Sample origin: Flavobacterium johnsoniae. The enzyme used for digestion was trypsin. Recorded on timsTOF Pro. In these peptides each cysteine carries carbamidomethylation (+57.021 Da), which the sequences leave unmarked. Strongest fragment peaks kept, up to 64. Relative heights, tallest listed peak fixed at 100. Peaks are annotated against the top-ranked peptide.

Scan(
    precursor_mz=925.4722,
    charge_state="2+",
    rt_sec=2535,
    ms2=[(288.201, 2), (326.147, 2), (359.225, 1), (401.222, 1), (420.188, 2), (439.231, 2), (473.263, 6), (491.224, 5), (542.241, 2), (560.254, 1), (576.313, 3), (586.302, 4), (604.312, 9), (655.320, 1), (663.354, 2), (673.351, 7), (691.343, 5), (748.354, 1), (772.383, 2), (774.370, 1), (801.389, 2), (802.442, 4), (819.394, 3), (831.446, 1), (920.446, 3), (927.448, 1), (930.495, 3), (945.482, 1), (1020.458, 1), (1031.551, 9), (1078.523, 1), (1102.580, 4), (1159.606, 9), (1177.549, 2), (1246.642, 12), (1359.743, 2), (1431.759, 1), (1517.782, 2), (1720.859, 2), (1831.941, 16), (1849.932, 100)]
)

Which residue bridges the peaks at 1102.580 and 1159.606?
The gap comes to 57.026. The residue that fits is glycine (G), residue mass 57.021.

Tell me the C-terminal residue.
Arginine, written R.

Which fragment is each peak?
288.201: y2, 420.188: b5, 491.224: b6, 576.313: a7, 586.302: b7-H2O, 604.312: b7, 691.343: b8, 748.354: b9, 801.389: b10-H2O, 802.442: y7, 819.394: b10, 920.446: b11, 930.495: y8, 1031.551: y9, 1102.580: y10, 1159.606: y11, 1177.549: b13, 1246.642: y12, 1359.743: y13, 1517.782: y15, 1849.932: precursor

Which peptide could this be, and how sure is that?
AGGFSALSGATQESINALR
P(correct): 0.99
Other candidates: nothing close

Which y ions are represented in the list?
y2, y7, y8, y9, y10, y11, y12, y13 and y15.